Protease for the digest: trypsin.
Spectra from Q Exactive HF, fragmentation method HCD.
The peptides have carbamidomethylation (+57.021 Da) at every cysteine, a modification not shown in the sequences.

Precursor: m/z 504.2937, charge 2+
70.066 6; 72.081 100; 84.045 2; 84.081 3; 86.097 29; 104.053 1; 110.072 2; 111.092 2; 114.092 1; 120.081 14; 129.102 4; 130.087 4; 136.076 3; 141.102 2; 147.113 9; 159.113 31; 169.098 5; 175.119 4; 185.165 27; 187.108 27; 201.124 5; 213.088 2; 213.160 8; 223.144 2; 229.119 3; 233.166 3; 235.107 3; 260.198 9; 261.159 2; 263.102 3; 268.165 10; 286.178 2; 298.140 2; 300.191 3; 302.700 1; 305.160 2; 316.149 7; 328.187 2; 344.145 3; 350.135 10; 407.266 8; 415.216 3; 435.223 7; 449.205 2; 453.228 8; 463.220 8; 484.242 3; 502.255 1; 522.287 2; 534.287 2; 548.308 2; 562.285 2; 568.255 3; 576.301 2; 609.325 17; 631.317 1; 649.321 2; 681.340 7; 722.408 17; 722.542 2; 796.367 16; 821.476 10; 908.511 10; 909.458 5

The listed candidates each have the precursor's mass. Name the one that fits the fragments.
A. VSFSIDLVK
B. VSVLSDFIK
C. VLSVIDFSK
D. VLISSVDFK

B, that is, VSVLSDFIK. Matched b and y ions per candidate: 6 for A, 10 for B, 6 for C and 3 for D.

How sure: 99%
Assigned peaks: immonium V = 72.081 | a2 = 159.113 | immonium L/I = 86.097 | b2 = 187.108 | y5 = 609.325 | y6 = 722.408 | immonium F = 120.081 | internal SDF = 350.135 | b3-H2O = 268.165 | y7 = 821.476 | y8 = 908.511 | y1 = 147.113 | y2 = 260.198 | internal LSDF = 463.220 | y3 = 407.266 | internal LSD = 316.149 | internal LS = 201.124 | b2-H2O = 169.098 | y1-H2O = 129.102 | y1-NH3 = 130.087 | internal SVL = 300.191 | immonium K-NH3 = 84.081 | internal DF = 263.102 | internal FI-CO = 233.166 | internal VLSD = 415.216 | internal DF-CO = 235.107 | internal FI = 261.159 | b3 = 286.178 | internal LSD-H2O = 298.140 | y4 = 522.287
Likely also present: VLDIDMFR (2+), giving y1 = 175.119 | b2 = 213.160 | b3 = 328.187 | y3 = 453.228 | y4 = 568.255 | y5 = 681.340 | y6 = 796.367